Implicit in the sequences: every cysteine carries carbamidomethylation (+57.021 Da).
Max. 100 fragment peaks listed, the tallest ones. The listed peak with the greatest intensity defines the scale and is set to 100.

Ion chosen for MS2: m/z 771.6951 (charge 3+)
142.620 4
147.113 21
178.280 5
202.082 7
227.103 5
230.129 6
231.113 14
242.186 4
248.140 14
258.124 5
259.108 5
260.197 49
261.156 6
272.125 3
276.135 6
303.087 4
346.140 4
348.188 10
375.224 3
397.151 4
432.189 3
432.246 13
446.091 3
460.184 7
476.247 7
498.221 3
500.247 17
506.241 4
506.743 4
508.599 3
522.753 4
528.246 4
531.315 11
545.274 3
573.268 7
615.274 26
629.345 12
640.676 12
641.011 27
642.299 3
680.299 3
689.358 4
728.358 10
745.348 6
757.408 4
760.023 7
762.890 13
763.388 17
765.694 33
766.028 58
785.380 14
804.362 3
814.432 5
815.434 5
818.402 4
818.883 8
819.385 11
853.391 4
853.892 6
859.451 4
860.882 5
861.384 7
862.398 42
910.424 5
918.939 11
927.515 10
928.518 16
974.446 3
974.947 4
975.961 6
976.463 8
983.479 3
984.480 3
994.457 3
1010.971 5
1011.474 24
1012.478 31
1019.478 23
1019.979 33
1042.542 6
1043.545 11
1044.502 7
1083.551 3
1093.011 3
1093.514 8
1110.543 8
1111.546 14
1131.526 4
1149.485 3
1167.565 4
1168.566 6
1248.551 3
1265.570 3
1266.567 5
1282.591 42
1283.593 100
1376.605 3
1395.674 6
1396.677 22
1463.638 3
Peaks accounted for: y1 147.113; y2 261.156; y3 348.188; y4 476.247; y6 689.358; y7 818.402; y9 1044.502; y9 2+ 522.753; y10 1131.526; y13 2+ 745.348; y14 2+ 818.883; y15 2+ 862.398; y16 2+ 918.939; y17 2+ 975.961; y18 2+ 1019.478; y19 2+ 1093.011; b2 276.135; y11-NH3 2+ 615.274; y15-H2O 2+ 853.391; y15-NH3 2+ 853.892; y18-NH3 2+ 1010.971; b2-H2O 258.124; b2-NH3 259.108; b3-NH3 346.140; b4-NH3 460.184; b5-NH3 573.268; b15-H2O 2+ 860.882; b16-H2O 2+ 910.424; b17-H2O 2+ 974.446; b17-NH3 2+ 974.947; a2 248.140; precursor-H2O 3+ 765.694; precursor-NH3 3+ 766.028; y14 2+ isotope 819.385; b15-H2O 2+ isotope 861.384; y17 2+ isotope 976.463; y18 2+ isotope 1019.979; y19 2+ isotope 1093.514
Sequence: QFSNISFSRDSPEENVQSNK
How sure: near certain, 99%
PTMs: none | Chemical formula: C97H149N29O37 | Calculated mass: 2312.0669 Da | Intensity explained: 40% | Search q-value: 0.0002 | Precursor neutral mass: 2312.063 Da | Stretches of unproven order: S8-D10, P12-E13, N15-V16

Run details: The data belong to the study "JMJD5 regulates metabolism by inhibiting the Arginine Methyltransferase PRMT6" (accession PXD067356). The study's record names Homo sapiens and Mus musculus. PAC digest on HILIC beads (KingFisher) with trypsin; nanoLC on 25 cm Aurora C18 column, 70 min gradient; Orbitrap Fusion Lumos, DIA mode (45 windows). Experimental condition: genotype: JMJD5 catalytically dead mutant. enzyme=trypsin. MS2 spectra: HCD, acquired on Orbitrap Fusion Lumos.